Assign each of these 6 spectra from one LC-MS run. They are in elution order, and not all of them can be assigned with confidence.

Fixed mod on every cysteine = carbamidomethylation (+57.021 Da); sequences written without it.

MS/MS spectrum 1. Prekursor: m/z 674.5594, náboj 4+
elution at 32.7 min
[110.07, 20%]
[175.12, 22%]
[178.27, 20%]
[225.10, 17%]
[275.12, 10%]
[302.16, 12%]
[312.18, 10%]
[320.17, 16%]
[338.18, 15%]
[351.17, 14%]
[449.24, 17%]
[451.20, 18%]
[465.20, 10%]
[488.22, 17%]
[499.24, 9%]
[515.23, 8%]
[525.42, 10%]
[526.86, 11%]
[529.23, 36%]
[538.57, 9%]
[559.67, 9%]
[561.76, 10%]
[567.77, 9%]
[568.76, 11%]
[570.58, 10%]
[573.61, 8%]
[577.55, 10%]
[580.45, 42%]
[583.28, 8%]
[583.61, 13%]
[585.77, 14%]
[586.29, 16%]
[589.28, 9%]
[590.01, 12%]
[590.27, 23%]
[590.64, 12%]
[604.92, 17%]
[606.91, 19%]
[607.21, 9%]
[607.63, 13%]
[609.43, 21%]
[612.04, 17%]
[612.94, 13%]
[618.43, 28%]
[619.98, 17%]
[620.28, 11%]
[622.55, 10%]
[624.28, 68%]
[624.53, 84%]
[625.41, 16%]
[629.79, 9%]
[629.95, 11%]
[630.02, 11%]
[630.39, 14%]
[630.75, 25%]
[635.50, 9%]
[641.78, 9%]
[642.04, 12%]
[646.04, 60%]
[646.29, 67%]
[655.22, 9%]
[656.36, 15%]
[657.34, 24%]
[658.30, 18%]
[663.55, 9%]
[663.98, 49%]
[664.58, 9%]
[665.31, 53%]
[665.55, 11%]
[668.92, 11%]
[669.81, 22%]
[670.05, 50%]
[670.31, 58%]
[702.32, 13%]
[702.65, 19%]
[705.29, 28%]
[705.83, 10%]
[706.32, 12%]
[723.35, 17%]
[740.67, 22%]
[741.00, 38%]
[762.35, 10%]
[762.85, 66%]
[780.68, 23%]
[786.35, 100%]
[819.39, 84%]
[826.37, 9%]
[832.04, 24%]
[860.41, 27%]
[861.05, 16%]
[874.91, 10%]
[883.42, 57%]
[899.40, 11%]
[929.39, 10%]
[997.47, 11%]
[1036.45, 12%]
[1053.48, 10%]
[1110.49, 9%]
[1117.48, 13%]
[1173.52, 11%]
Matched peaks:
175.12 y1+
1117.48 y9+
705.83 y11++
762.85 y12++
819.39 y13++
883.42 y14++
589.28 y14+++
663.98 y16+++
702.32 y17+++
1110.49 y18++
740.67 y18+++
786.35 y19+++
590.01 y19++++
832.04 y20+++
624.28 y20++++
861.05 y21+++
646.04 y21++++
338.18 b3+
590.27 b5+
705.29 b6+
929.39 b8+
465.20 b8++
529.23 b9++
585.77 b10++
874.91 y14-NH3++
320.17 b3-H2O+
669.81 prec-H2O++++
670.05 prec-NH3++++
646.29 PVTSCT internal
110.07 Imm-H
624.53 y20++++ M+1
670.31 prec-NH3++++ M+1
702.65 y17+++ M+1
706.32 y11++ M+1
741.00 y18+++ M+1
Putative IDs:
  ISHHDDSHQINHRPVTSCTHCR as its M+1 isotope | 99%
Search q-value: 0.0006

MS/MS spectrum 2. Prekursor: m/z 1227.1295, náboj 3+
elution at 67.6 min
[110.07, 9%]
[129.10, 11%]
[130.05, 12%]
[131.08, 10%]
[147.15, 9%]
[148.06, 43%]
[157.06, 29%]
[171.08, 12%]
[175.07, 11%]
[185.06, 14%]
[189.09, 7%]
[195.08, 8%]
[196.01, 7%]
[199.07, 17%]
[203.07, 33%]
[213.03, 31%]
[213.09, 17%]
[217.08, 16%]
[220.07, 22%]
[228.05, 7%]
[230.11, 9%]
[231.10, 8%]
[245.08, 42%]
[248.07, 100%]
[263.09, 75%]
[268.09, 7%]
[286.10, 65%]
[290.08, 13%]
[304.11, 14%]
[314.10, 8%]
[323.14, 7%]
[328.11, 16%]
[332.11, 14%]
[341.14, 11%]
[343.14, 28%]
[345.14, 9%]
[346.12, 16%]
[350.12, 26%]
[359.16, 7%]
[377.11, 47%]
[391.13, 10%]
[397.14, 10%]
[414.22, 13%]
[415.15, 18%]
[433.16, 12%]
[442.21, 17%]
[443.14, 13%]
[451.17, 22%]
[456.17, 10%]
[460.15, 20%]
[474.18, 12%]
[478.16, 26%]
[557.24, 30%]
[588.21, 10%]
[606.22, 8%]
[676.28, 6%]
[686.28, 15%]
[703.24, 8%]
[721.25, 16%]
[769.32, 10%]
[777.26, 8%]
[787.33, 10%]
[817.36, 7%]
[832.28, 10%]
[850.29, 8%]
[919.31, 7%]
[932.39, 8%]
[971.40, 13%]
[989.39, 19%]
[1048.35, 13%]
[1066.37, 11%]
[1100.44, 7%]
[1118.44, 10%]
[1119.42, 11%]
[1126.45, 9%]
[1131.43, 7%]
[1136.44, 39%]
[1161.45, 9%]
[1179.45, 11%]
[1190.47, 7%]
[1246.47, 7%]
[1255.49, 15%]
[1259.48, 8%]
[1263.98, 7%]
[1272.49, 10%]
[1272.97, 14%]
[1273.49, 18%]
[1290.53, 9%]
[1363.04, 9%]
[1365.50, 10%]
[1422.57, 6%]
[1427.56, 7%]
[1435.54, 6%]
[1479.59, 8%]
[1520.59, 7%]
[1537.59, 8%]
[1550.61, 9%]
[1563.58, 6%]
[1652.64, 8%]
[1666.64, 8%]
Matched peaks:
148.06 y1+
263.09 y2+
350.12 y3+
451.17 y4+
1136.44 y10+
1273.49 y11+
1550.61 y13+
248.07 b2+
377.11 b3+
478.16 b4+
606.22 b5+
721.25 b6+
850.29 b7+
1066.37 b9+
1179.45 b10+
1422.57 b12+
1537.59 b13+
1666.64 b14+
130.05 y1-H2O+
245.08 y2-H2O+
332.11 y3-H2O+
433.16 y4-H2O+
1118.44 y10-H2O+
1119.42 y10-NH3+
1255.49 y11-H2O+
1363.04 y23-H2O++
460.15 b4-H2O+
588.21 b5-H2O+
703.24 b6-H2O+
832.28 b7-H2O+
919.31 b8-H2O+
1048.35 b9-H2O+
220.07 a2+
171.08 TS-H2O internal
175.07 SD-CO internal
185.06 SD-H2O internal
189.09 TS internal
199.07 ES-H2O internal
203.07 SD internal
213.09 ET-H2O internal
217.08 ES internal
230.11 TQ internal
231.10 ET internal
286.10 TSD-H2O internal
290.08 CE internal
304.11 TSD internal
328.11 ESE-H2O internal
341.14 ETQ-H2O internal
343.14 PMN internal
345.14 TQD internal
346.12 ESE internal
359.16 ETQ internal
391.13 CET internal
442.21 PMNV internal
474.18 ETQD internal
557.24 PMNVD internal
686.28 PMNVDE internal
110.07 Imm-H
Putative IDs:
  SCETQDESEIKDDETSCDNYHPMNVDETSDE | 99%
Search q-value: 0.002

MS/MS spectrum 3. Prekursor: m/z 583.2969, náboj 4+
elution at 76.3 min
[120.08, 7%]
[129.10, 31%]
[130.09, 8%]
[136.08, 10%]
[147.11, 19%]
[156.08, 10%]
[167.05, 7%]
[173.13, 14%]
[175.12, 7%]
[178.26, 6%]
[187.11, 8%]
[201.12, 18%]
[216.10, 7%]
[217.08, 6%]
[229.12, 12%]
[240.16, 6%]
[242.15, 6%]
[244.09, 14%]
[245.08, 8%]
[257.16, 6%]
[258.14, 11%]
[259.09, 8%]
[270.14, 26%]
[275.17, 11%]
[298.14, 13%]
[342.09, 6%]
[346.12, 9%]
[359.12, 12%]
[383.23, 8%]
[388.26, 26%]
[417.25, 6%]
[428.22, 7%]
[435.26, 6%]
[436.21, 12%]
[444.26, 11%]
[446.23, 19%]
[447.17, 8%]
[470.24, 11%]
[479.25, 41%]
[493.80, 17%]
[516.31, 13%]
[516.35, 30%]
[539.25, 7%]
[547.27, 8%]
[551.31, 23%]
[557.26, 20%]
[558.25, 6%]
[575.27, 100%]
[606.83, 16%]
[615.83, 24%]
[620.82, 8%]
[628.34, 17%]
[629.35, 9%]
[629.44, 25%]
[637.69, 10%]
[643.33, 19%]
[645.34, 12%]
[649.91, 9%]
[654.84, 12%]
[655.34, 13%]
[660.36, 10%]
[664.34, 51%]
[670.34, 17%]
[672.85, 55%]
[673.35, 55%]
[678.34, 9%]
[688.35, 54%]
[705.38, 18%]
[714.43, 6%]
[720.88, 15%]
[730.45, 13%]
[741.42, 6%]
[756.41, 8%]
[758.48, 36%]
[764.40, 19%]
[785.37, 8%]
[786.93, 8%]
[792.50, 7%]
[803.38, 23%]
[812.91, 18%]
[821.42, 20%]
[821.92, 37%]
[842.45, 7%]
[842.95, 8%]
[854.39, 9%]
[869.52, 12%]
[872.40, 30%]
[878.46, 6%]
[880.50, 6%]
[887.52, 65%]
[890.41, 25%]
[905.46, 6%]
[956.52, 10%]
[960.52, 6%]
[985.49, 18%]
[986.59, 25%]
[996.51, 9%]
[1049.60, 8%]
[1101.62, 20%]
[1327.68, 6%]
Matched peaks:
147.11 y1+
275.17 y2+
388.26 y3+
516.35 y4+
629.44 y5+
758.48 y6+
887.52 y7+
444.26 y7++
986.59 y8+
493.80 y8++
1101.62 y9+
551.31 y9++
615.83 y10++
1327.68 y11+
664.34 y11++
720.88 y12++
764.40 y13++
821.92 y14++
878.46 y15++
446.23 b4+
575.27 b5+
688.35 b6+
803.38 b7+
890.41 b8+
129.10 y1-H2O+
130.09 y1-NH3+
257.16 y2-H2O+
258.14 y2-NH3+
869.52 y7-H2O+
435.26 y7-H2O++
606.83 y10-H2O++
655.34 y11-H2O++
812.91 y14-H2O++
428.22 b4-H2O+
557.26 b5-H2O+
670.34 b6-H2O+
785.37 b7-H2O+
872.40 b8-H2O+
985.49 b9-H2O+
547.27 a5+
660.36 a6+
173.13 SL-CO internal
201.12 SL internal
217.08 SE internal
229.12 ID internal
242.15 LQ internal
245.08 ED internal
259.09 EE internal
298.14 SLN[Ammonia-loss] internal
342.09 N[Ammonia-loss]ED internal
346.12 SEE internal
447.17 TSEE internal
Putative IDs:
  KTSEEIDSLN[Ammonia-loss]EDVEEIKLQK | 75%
  another sequence or form | 25%

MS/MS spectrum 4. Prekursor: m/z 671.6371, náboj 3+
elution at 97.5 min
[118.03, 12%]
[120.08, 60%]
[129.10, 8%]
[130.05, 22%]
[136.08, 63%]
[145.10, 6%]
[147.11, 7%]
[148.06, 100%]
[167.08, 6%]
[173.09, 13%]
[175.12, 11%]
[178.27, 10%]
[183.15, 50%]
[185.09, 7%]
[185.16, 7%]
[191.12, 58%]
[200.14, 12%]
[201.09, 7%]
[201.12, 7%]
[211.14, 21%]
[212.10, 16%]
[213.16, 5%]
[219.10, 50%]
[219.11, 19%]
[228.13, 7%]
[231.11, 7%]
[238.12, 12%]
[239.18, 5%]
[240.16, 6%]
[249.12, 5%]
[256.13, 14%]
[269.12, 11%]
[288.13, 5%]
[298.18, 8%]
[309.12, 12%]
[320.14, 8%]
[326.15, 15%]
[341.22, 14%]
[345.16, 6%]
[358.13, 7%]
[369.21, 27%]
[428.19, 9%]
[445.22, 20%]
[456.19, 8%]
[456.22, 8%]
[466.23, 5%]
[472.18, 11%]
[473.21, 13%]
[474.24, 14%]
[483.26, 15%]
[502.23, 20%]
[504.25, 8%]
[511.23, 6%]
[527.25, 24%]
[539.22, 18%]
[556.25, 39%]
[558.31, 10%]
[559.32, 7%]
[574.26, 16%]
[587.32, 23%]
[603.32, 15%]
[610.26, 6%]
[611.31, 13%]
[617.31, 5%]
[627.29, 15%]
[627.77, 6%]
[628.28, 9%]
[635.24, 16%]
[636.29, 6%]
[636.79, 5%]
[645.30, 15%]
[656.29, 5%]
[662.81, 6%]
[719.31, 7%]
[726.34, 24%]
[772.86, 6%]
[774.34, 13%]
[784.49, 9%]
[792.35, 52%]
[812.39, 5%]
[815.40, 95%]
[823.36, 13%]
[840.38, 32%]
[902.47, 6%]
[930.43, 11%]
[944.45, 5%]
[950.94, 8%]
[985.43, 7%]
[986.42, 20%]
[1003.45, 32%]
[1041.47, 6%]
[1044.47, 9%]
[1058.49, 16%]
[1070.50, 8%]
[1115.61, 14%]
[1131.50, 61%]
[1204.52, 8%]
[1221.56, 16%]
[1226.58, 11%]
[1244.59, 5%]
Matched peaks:
148.06 y1+
219.10 y2+
320.14 y3+
792.35 y8+
219.11 b2+
474.24 b5+
587.32 b6+
944.45 b9+
1058.49 b10+
1221.56 b11+
130.05 y1-H2O+
201.09 y2-H2O+
774.34 y8-H2O+
456.22 b5-H2O+
812.39 b8-NH3+
1041.47 b10-NH3+
1204.52 b11-NH3+
191.12 a2+
559.32 a6+
238.12 PSA-H2O internal
256.13 PSA internal
269.12 PNG internal
326.15 PNGG internal
358.13 NQD internal
369.21 PSAI internal
472.18 NQDN internal
473.21 PNGGF internal
483.26 PSAIN internal
574.26 PNGGFT internal
611.31 PSAINQ internal
120.08 Imm-F
136.08 Imm-Y
Putative IDs:
  AFPSAINQDNYPNGGFTAE | 99%
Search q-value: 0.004

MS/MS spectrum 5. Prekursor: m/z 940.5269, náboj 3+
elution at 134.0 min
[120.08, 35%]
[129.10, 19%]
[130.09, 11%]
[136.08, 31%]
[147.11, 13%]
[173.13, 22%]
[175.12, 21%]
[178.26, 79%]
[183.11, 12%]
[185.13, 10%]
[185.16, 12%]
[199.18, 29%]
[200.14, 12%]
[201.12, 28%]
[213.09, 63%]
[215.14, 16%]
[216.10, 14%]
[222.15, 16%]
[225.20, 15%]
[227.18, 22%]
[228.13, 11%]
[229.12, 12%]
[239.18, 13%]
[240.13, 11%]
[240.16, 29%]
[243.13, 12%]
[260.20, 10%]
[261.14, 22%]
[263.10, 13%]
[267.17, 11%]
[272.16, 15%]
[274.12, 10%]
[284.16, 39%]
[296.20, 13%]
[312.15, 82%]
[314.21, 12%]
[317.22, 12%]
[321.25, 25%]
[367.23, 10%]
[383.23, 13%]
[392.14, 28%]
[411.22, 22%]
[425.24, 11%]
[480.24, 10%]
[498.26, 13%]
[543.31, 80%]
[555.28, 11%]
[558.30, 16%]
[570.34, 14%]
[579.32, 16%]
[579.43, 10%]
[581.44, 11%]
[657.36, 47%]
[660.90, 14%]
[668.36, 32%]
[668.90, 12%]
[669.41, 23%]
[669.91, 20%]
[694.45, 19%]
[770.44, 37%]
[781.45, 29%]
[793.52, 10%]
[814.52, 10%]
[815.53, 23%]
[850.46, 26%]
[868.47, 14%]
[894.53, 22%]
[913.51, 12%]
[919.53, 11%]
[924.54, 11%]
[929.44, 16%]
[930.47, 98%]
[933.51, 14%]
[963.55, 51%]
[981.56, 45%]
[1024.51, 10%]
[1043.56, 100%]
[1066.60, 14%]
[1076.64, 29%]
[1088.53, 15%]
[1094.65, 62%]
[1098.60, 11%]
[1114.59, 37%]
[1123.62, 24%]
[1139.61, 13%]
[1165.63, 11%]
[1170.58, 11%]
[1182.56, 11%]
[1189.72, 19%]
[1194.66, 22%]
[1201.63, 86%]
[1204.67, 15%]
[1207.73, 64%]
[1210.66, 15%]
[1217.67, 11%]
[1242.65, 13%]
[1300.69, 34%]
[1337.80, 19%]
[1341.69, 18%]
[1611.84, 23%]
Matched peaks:
147.11 y1+
260.20 y2+
317.22 y3+
543.31 y5+
272.16 y5++
657.36 y6+
770.44 y7+
930.47 y8+
1043.56 y9+
1114.59 y10+
1201.63 y11+
1300.69 y12+
1611.84 y15+
227.18 b2+
668.36 b7+
781.45 b8+
894.53 b9+
981.56 b10+
1094.65 b11+
1207.73 b12+
129.10 y1-H2O+
130.09 y1-NH3+
1210.66 y23-H2O++
963.55 b10-H2O+
1076.64 b11-H2O+
1189.72 b12-H2O+
199.18 a2+
173.13 LS-CO internal
183.11 LS-H2O internal
185.13 AI internal
200.14 LN-CO internal
201.12 LS internal
213.09 PD internal
215.14 EL-CO internal
228.13 LN internal
243.13 EL internal
274.12 IC internal
296.20 LLS-H2O internal
312.15 PDV internal
314.21 LLS internal
411.22 PDVV internal
425.24 LPDV internal
498.26 PSAEL internal
Putative IDs:
  LIGPSAELLSLLPDVVSAICLNPEGLK as its M+1 isotope | 99%
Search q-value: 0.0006

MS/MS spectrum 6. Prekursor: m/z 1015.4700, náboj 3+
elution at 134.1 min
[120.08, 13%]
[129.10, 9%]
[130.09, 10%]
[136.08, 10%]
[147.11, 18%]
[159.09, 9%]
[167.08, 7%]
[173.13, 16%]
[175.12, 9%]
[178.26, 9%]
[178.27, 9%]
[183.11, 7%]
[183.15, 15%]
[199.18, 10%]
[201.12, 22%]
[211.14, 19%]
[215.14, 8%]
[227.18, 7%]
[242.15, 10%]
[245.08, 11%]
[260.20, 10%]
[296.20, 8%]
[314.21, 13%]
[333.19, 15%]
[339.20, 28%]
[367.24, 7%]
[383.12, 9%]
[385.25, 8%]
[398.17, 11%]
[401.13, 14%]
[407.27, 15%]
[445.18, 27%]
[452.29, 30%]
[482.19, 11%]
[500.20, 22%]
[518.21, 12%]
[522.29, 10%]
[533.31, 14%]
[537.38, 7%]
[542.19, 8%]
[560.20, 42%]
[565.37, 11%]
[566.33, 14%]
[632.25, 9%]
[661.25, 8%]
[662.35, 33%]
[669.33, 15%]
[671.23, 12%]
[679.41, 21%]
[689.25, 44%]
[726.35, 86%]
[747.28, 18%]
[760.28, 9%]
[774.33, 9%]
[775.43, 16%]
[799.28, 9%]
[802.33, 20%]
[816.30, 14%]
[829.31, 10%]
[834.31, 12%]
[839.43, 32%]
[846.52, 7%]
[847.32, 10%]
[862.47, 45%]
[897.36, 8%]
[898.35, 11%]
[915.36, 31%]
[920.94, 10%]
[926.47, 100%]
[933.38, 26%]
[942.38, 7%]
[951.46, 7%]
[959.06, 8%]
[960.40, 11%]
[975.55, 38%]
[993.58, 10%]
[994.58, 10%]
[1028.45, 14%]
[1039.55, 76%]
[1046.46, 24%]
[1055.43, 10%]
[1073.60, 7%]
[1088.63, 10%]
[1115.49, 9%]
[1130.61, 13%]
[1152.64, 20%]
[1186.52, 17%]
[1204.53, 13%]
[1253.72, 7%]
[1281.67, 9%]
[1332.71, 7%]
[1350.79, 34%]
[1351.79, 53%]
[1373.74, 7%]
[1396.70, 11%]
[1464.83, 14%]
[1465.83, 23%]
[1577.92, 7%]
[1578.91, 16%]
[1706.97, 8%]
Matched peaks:
147.11 y1+
260.20 y2+
407.27 y3+
522.29 y4+
669.33 y5+
726.35 y6+
839.43 y7+
926.47 y8+
1039.55 y9+
1152.64 y10+
1281.67 y11+
1396.70 y12+
920.94 y16++
518.21 b5+
632.25 b6+
747.28 b7+
834.31 b8+
933.38 b9+
1046.46 b10+
1204.53 b12+
129.10 y1-H2O+
130.09 y1-NH3+
662.35 y6-CH4SO+
775.43 y7-CH4SO+
862.47 y8-CH4SO+
975.55 y9-CH4SO+
1088.63 y10-CH4SO+
1332.71 y12-CH4SO+
401.13 b4-H2O+
500.20 b5-H2O+
816.30 b8-H2O+
915.36 b9-H2O+
1028.45 b10-H2O+
1115.49 b11-H2O+
1186.52 b12-H2O+
296.20 ILS-H2O internal
314.21 ILS internal
445.18 PSME internal
560.20 PSMED internal
689.25 PSMEDE internal
120.08 Imm-F
Putative IDs:
  N[Deamidated]DSTVNDSVISAPSMEDEILSLGM[Oxidation]DFIK | 99%
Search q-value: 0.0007

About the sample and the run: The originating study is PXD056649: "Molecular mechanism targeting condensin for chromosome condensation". The origin of the sample is Saccharomyces cerevisiae. Purified proteins crosslinked with BS3 (or EDC/NHS), resolved by SDS-PAGE, bands reduced, alkylated, digested with GluC plus trypsin or trypsin only; EASY-Spray 50 cm C18 nanoLC, Orbitrap Fusion Lumos, high/high MS and MS2 in Orbitrap. Recorded for this sample: material: recombinant full-length Sgo1 with condensin holo-complex; treatment: BS3 crosslinking; extract: gel band, GluC then trypsin digest. For digestion, trypsin was used. Spectra from Orbitrap Fusion Lumos.